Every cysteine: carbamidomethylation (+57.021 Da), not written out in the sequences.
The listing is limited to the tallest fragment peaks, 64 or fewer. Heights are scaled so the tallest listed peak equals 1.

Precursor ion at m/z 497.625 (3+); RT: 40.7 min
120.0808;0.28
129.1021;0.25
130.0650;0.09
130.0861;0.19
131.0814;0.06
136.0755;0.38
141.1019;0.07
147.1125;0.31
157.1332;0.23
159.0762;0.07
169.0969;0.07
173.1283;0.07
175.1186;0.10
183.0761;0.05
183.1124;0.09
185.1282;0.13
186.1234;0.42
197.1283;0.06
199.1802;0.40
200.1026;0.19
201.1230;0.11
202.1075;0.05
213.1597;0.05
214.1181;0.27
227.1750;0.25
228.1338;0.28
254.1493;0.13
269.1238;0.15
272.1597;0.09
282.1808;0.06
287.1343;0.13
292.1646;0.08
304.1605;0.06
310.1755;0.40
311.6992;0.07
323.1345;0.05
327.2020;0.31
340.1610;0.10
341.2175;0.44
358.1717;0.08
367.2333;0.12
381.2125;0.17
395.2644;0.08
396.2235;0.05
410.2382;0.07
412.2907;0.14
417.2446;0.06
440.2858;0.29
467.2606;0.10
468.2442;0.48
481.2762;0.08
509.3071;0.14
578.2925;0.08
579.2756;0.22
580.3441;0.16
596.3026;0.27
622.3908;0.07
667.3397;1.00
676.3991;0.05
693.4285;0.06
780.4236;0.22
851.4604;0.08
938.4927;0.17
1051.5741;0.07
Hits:
  ILNVLSAIAQSAYK, 99%
Formula: C68H115N17O20
Calculated mass: 1489.8504 Da
Intensity explained: 81%
Backbone bonds with an ion: 12 of 13
Species: Thermoclostridium stercorarium
Measured neutral mass: 1489.853 Da
Annotated peaks:
y1 147.1125
y2 310.1755
y3 381.2125
y4 468.2442
y5 596.3026
y6 667.3397
y7 780.4236
y8 851.4604
y9 938.4927
y10 1051.5741
b2 227.1750
b3 341.2175
b4 440.2858
y1-H2O 129.1021
y1-NH3 130.0861
y2-H2O 292.1646
y5-H2O 578.2925
y5-NH3 579.2756
b6-H2O 622.3908
b7-H2O 693.4285
a2 199.1802
a4 412.2907
int(SA-CO) 131.0814
int(AI-CO) 157.1332
int(SA) 159.0762
int(LS-CO) 173.1283
int(LS-H2O) 183.1124
int(AI) 185.1282
int(NV-CO) 186.1234
int(AQ) 200.1026
int(LS) 201.1230
int(VL) 213.1597
int(NV) 214.1181
int(LN) 228.1338
int(LSA-H2O) 254.1493
int(AQS-H2O) 269.1238
int(LSA) 272.1597
int(AQS) 287.1343
int(LNV) 327.2020
int(AQSA) 358.1717
immonium Y 136.0755

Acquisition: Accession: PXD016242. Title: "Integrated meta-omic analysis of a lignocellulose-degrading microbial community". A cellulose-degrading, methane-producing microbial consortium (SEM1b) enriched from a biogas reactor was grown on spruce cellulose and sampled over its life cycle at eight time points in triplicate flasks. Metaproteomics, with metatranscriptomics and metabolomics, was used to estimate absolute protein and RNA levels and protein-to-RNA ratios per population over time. Protein cleavage by trypsin. Instrument and fragmentation method: Q Exactive, HCD.